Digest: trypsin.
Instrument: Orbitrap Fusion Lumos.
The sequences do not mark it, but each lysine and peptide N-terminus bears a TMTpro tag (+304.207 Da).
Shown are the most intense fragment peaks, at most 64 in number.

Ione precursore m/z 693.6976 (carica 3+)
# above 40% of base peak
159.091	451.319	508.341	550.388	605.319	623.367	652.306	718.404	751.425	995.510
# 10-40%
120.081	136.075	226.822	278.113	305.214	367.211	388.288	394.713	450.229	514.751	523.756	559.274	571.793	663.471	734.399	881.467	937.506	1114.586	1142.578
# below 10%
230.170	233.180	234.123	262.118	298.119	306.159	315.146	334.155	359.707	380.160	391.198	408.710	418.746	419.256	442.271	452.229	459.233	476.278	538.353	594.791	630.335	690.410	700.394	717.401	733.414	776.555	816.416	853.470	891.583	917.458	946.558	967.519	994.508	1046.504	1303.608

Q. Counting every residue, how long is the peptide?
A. 12 residues.

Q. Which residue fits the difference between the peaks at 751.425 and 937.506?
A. The spacing comes out at 186.081. That corresponds to tryptophan (W), residue mass 186.079.

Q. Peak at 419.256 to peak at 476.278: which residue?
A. gap=57.022; residue=glycine (G); residue mass=57.021

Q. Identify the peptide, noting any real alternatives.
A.
1) NGELYNFWQDGK, probability 99%

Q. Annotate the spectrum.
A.
120.081	F immonium
136.075	Y immonium
159.091	W immonium
234.123	NF-CO internal
262.118	NF internal
278.113	YN internal
305.214	tag ion
306.159	FW-CO internal
315.146	WQ internal
334.155	FW internal
367.211	y4-H2O²⁺
391.198	LYN internal
419.256	b1
451.319	y1
476.278	b2
508.341	y2
605.319	b3
623.367	y3
690.410	a4
700.394	b4-H2O
718.404	b4
733.414	y4-H2O
734.399	y4-NH3
751.425	y4
853.470	a5
881.467	b5
937.506	y5
967.519	a6
995.510	b6
1114.586	a7
1142.578	b7
Another precursor seems to contribute: HMGWTEAADLIVK, charge 3, m/z 693.72; its peaks: y2 550.388, b3 630.335, y3 663.471, y4 776.555, b4 816.416, y5 891.583, b5 917.458, b6 1046.504, b9 1303.608